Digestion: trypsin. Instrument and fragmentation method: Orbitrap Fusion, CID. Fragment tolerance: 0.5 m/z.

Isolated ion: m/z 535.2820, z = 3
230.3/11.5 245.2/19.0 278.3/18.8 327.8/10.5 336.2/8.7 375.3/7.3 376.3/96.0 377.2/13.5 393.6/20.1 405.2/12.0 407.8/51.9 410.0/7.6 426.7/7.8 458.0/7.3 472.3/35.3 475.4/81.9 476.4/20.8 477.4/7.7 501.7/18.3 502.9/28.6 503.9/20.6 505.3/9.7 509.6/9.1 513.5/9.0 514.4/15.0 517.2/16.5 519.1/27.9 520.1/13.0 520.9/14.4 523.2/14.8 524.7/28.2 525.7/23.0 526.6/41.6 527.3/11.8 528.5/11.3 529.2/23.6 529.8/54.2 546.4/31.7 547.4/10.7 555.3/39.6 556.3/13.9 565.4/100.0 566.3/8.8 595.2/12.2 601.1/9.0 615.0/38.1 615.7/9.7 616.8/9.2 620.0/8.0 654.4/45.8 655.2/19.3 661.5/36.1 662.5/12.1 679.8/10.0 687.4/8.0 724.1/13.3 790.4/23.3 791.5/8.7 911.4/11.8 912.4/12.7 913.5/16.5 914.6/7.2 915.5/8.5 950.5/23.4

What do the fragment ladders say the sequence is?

In neutral form, the 3+ precursor at m/z 535.2820 has a mass of 1602.824 Da.

y series, reading in from the C-terminus, initial value water plus a proton (19.018):
y1 376.3: +357.3 = K(+229.16)
y2 475.4: +99.1 = V
y3 546.4: +71.0 = A
y4 661.5: +115.1 = D
y5 790.4: +128.9 = E
y6 950.5: +160.1 = C(+57.02)
Interval from the last y ion to the full peptide (MH+): 653.3 = residues left unassigned

The b ions, taken from the N-terminus, build up from a proton (1.007):
b(n) 555.3: +554.3 = residues left unassigned
b(n) 654.4: +99.1 = V

Putting the steps together: {554.3}VC[Carbamidomethyl]EDAVK[TMT6plex]. This is not a full sequence.

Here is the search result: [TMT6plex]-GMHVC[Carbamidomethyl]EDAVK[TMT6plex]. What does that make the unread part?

[TMT6plex]-GMH accounts for the 554.3 gap (calc. 554.284).
Total: 1602.826 Da calculated, 1602.824 Da from the precursor.

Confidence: 99%
What each peak is: 278.3 b3(2+); 327.8 b4(2+); 376.3 y1; 377.2 y1 M+1; 407.8 b5(2+); 472.3 b6(2+); 475.4 y2; 476.4 y2 M+1; 520.9 b7-H2O(2+); 527.3 a3; 529.8 b7(2+); 546.4 y3; 547.4 y3 M+1; 555.3 b3; 556.3 b3 M+1; 565.4 b8(2+); 615.0 b9(2+); 654.4 b4; 655.2 b4 M+1; 661.5 y4; 662.5 y4 M+1; 790.4 y5; 791.5 y5 M+1; 950.5 y6